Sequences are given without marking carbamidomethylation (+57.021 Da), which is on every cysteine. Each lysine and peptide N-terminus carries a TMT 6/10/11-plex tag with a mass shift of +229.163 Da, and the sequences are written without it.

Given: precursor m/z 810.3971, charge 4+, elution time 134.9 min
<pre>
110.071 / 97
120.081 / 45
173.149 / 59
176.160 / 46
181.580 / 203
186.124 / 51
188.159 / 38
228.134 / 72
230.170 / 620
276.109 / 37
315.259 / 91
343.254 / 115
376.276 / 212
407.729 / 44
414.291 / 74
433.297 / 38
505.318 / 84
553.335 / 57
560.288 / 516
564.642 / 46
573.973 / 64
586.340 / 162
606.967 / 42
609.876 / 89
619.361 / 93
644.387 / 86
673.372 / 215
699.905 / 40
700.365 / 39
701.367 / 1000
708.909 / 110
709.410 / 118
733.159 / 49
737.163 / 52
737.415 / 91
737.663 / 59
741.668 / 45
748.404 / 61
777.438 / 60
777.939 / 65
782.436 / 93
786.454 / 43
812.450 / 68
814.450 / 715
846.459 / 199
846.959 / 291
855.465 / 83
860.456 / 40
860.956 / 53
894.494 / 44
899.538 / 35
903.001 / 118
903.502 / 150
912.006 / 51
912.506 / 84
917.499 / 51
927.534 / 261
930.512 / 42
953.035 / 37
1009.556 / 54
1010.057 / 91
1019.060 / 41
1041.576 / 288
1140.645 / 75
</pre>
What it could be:
  IAGDDLLNVLS(+79.97)S(+79.97)HES(+79.97)LKENEK | 0.98
PTMs: phosphorylation on S11, phosphorylation on S12 and phosphorylation on S15 | Elemental formula: C122[13C]12H226N30[15N]3O52P3 | Error: +0.4 ppm | Backbone bonds with an ion: 14 of 20 | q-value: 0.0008 | Protein: BSD domain-containing protein (PF3D7_0323600, O97305) | Protein's organism: Plasmodium falciparum
Peak identities:
<pre>
110.071 / 97 [immonium H]
120.081 / 45 [?]
173.149 / 59 [?]
176.160 / 46 [?]
181.580 / 203 [?]
186.124 / 51 [?]
188.159 / 38 [?]
228.134 / 72 [internal-LN]
230.170 / 620 [intact tag]
276.109 / 37 [?]
315.259 / 91 [a1]
343.254 / 115 [b1]
376.276 / 212 [y1]
407.729 / 44 [?]
414.291 / 74 [b2]
433.297 / 38 [?]
505.318 / 84 [y2]
553.335 / 57 [y5^2+]
560.288 / 516 [?]
564.642 / 46 [?]
573.973 / 64 [?]
586.340 / 162 [b4]
606.967 / 42 [?]
609.876 / 89 [y6^2+]
619.361 / 93 [y3]
644.387 / 86 [y7-98^2+]
673.372 / 215 [a5]
699.905 / 40 [?]
700.365 / 39 [?]
701.367 / 1000 [b5]
708.909 / 110 [y8-98^2+]
709.410 / 118 [y8-98^2+ isotope]
733.159 / 49 [?]
737.163 / 52 [?]
737.415 / 91 [?]
737.663 / 59 [?]
741.668 / 45 [?]
748.404 / 61 [y4]
777.438 / 60 [y9-98^2+]
777.939 / 65 [y9-98^2+ isotope]
782.436 / 93 [?]
786.454 / 43 [a6]
812.450 / 68 [?]
814.450 / 715 [b6]
846.459 / 199 [?]
846.959 / 291 [?]
855.465 / 83 [?]
860.456 / 40 [?]
860.956 / 53 [?]
894.494 / 44 [?]
899.538 / 35 [a7]
903.001 / 118 [?]
903.502 / 150 [?]
912.006 / 51 [?]
912.506 / 84 [?]
917.499 / 51 [?]
927.534 / 261 [b7]
930.512 / 42 [?]
953.035 / 37 [?]
1009.556 / 54 [?]
1010.057 / 91 [?]
1019.060 / 41 [?]
1041.576 / 288 [b8]
1140.645 / 75 [b9]
</pre>

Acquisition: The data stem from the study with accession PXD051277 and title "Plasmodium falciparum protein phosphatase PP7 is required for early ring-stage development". The sample derives from Plasmodium falciparum 3D7. Conditions of this sample: strain: 3D7 DiCre PP7-HA:loxP; material: schizonts (saponin-lysed parasite pellet); medium: RPMI 1640 with Albumax II in human erythrocytes; extract: SMOAC phosphopeptide enrichment, basic reversed-phase fractionation; tmt channels: vehicle (DMSO) vs rapamycin-induced PP7 disruption, 5 each; fraction: fraction 4. Digested with trypsin. Instrument = Orbitrap Eclipse; fragmentation = HCD.